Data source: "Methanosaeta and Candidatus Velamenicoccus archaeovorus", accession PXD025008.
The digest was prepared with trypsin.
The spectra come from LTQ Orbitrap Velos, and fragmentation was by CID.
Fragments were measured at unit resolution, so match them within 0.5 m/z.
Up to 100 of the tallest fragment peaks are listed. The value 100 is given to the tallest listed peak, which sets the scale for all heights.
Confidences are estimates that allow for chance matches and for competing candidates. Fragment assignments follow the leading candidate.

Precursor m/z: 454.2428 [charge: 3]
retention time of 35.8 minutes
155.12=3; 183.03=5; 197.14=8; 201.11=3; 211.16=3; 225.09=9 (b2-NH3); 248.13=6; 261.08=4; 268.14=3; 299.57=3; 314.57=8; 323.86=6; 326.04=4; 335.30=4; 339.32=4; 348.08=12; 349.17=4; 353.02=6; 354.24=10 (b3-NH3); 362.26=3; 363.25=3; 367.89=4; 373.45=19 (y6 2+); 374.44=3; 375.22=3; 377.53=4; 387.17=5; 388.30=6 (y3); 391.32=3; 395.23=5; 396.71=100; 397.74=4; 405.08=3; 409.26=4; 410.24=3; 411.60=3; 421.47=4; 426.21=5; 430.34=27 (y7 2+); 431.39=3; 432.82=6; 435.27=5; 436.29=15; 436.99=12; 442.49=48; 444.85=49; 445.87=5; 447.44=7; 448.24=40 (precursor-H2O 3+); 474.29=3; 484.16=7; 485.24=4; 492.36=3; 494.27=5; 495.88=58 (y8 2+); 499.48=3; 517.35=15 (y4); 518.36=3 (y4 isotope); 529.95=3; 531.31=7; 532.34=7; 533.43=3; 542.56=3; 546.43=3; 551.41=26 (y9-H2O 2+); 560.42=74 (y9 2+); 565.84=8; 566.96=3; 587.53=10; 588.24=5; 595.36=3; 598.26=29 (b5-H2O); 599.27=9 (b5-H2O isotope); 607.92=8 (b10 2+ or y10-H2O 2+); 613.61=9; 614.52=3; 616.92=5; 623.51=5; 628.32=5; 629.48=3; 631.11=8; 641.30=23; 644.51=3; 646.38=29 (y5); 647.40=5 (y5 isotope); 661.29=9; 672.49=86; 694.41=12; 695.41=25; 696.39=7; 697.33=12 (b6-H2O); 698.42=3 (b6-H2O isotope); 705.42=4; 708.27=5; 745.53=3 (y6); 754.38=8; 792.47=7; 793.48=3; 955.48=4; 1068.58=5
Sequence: QLEMNVEELKK
Confidence: confident
Modifications: none | Chemical formula: C58H101N15O20S | Error: -0.2 ppm | Bonds covered: 7 of 10 | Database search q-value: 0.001 | Observed mass: 1359.707 Da